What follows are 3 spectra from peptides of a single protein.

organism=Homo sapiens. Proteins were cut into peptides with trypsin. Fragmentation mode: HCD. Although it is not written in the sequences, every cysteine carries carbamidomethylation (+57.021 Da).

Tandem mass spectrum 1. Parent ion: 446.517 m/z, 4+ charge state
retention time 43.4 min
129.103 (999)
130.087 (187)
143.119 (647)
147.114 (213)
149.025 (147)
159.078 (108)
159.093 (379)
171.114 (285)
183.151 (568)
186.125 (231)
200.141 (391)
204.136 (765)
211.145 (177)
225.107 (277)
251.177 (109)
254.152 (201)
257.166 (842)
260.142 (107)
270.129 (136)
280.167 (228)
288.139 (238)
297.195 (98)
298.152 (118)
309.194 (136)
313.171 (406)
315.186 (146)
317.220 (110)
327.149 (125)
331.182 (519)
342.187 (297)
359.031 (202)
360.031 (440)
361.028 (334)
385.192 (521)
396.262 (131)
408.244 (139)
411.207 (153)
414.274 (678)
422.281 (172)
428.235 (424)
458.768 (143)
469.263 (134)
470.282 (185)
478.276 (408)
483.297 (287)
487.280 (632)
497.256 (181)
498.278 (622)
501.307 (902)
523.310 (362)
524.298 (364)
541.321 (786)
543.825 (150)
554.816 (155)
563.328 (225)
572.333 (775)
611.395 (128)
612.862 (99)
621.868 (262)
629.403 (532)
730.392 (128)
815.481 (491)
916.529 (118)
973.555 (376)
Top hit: AKMPIVGLGTWKSPLGK - 99%
Identified fragments:
147.114  y1
204.136  y2
317.220  y3
414.274  y4
501.307  y5
629.403  y6
815.481  y7
408.244  y7++
916.529  y8
458.768  y8++
973.555  y9
487.280  y9++
543.825  y10++
572.333  y11++
621.868  y12++
200.141  b2
331.182  b3
428.235  b4
541.321  b5
129.103  y1-H2O
130.087  y1-NH3
186.125  y2-H2O
396.262  y4-H2O
483.297  y5-H2O
611.395  y6-H2O
478.276  y9-H2O++
563.328  y11-H2O++
612.862  y12-H2O++
313.171  b3-H2O
411.207  b4-NH3
523.310  b5-H2O
524.298  b5-NH3
143.119  int(GL-CO)
159.078  int(GT)
171.114  int(GL)
183.151  int(PI-CO)
211.145  int(PI)
260.142  int(KM)
288.139  int(TW)
315.186  int(WK)
342.187  int(MPI)
470.282  int(KMPI)
159.093  W immonium

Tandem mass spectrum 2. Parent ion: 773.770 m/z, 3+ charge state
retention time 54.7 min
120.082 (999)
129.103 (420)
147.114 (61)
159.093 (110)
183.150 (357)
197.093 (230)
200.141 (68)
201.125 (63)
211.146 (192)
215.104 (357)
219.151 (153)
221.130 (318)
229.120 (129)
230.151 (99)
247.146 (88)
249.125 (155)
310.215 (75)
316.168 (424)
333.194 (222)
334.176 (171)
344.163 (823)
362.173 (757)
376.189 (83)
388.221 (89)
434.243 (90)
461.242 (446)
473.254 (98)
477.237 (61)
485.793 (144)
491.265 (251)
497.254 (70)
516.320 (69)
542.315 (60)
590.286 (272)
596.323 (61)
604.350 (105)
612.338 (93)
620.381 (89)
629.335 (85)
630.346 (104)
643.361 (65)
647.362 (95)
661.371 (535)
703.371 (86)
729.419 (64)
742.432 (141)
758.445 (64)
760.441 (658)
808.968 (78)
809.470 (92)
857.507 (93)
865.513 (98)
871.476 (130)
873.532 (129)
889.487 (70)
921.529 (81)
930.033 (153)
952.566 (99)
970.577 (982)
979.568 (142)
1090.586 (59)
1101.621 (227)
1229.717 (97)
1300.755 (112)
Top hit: [Acetyl]-ATFVELSTKAKMPIVGLGTWK - 99%
Identified fragments:
147.114  y1
333.194  y2
434.243  y3
491.265  y4
604.350  y5
661.371  y6
760.441  y7
873.532  y8
970.577  y9
485.793  y9++
1101.621  y10
1229.717  y11
1300.755  y12
808.968  y15++
865.513  y16++
930.033  y17++
979.568  y18++
215.104  b2
362.173  b3
461.242  b4
590.286  b5
703.371  b6
1090.586  b10
129.103  y1-H2O
316.168  y2-NH3
473.254  y4-H2O
643.361  y6-H2O
742.432  y7-H2O
952.566  y9-H2O
197.093  b2-H2O
344.163  b3-H2O
334.176  a3
183.150  int(PI-CO)
200.141  int(KA)
201.125  int(LS)
211.146  int(PI)
219.151  int(FV-CO)
221.130  int(TF-CO)
229.120  int(VE)
230.151  int(TK)
247.146  int(FV)
249.125  int(TF)
310.215  int(PIV)
376.189  int(FVE)
388.221  int(STKA)
477.237  int(TFVE)
120.082  F immonium
159.093  W immonium
809.470  y15++ isotope

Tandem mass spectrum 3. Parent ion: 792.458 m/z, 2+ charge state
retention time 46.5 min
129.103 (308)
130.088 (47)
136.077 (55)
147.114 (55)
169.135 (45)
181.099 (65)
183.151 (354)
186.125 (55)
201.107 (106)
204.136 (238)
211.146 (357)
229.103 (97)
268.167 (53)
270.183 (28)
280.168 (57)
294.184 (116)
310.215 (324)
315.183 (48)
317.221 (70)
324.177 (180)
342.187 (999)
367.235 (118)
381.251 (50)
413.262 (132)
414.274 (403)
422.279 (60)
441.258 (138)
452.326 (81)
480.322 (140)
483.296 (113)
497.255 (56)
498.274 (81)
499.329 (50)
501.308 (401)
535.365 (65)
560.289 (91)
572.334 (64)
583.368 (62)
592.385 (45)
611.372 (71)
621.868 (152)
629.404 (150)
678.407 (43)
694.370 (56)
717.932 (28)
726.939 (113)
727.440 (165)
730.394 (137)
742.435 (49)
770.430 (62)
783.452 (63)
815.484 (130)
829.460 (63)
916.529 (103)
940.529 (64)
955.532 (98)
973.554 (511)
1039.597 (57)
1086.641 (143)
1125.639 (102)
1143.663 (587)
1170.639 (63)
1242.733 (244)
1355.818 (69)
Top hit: MPIVGLGTWKSPLGK - 99%
Identified fragments:
147.114  y1
204.136  y2
317.221  y3
414.274  y4
501.308  y5
629.404  y6
815.484  y7
916.529  y8
973.554  y9
1086.641  y10
1143.663  y11
572.334  y11++
1242.733  y12
621.868  y12++
1355.818  y13
678.407  y13++
726.939  y14++
229.103  b2
342.187  b3
441.258  b4
498.274  b5
1170.639  b11
129.103  y1-H2O
130.088  y1-NH3
186.125  y2-H2O
483.296  y5-H2O
717.932  y14-H2O++
324.177  b3-H2O
201.107  a2
413.262  a4
783.452  p-H2O++
183.151  int(PI-CO)
211.146  int(PI)
268.167  int(PLG)
270.183  int(IVG)
310.215  int(PIV)
315.183  int(WK)
367.235  int(PIVG)
480.322  int(PIVGL)
727.440  y14++ isotope

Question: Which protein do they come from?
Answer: Aldo-keto reductase family 1 member B10 (AKR1B10, O60218).

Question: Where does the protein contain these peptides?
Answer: ATFVELSTKAKMPIVGLGTWK (2-22), AKMPIVGLGTWKSPLGK (11-27), MPIVGLGTWKSPLGK (13-27).

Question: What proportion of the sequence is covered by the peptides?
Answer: The protein has 316 residues and they cover 26 of them (8%).